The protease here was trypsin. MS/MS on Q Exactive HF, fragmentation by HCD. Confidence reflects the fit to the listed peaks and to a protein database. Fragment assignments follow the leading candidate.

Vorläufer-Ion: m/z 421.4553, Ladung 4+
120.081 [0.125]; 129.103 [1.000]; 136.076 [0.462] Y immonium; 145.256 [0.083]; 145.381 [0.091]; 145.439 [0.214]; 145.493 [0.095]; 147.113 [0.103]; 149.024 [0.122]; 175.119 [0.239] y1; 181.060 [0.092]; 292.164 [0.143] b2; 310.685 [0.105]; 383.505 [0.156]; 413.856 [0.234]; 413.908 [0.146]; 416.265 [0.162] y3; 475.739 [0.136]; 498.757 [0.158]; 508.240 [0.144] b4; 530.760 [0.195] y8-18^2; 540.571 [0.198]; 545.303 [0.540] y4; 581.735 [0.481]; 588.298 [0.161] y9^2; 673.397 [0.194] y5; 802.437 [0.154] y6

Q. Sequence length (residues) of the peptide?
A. Peptide length = 13 residues.

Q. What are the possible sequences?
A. YKTDPEM(+15.99)EKELQR
Reliability: 0.99

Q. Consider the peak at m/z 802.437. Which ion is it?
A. The signal at m/z 802.437 is annotated y6: the last 6 residues (EKELQR), charge 1+.

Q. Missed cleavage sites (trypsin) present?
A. 2 missed, following K2 and K9.

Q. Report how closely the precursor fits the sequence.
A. Using the theoretical m/z of 421.4568, one obtains an error of -3.6 ppm.